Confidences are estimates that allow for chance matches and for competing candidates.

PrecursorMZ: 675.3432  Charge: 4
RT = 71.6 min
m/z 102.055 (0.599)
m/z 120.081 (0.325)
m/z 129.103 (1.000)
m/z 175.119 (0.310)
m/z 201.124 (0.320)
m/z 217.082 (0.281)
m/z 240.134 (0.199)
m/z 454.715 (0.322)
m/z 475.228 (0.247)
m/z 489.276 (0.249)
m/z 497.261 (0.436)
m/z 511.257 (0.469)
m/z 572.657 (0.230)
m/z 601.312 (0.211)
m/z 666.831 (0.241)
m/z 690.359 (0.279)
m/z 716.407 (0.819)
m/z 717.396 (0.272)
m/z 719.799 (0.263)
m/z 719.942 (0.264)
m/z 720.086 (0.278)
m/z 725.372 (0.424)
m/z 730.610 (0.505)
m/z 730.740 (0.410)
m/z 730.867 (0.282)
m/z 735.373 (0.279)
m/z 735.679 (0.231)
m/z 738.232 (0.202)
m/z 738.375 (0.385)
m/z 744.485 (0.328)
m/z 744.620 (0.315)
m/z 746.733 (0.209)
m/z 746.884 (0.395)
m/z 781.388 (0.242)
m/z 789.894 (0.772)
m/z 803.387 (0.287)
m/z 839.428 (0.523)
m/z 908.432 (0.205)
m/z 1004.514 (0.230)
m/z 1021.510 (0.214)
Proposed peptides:
#1 TNKPHESNIVETFEENLGGIGEKR (90%)
Modifications: none
Elemental formula: C115H184N34O41
Calculated mass: 2697.3358 Da
Precursor error: +2.9 ppm
Matched intensity: 40%
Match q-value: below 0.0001
Annotation: 175.12 -> y1, 489.28 -> y4, 716.41 -> y7, 601.31 -> y11(2+), 725.37 -> y13(2+), 789.89 -> y14(2+), 839.43 -> y15(2+), 908.43 -> b8, 454.72 -> b8(2+), 1021.51 -> b9, 511.26 -> b9(2+), 666.83 -> b12-H2O(2+), 102.06 -> Imm-E, 120.08 -> Imm-F

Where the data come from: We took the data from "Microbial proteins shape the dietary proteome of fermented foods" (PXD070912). Conditions of this sample: material: tempeh; extract: SDS lysate, S-Trap tryptic peptides. Digested with trypsin. The measurements used Orbitrap Exploris 480 as the mass spectrometer and HCD for fragmentation.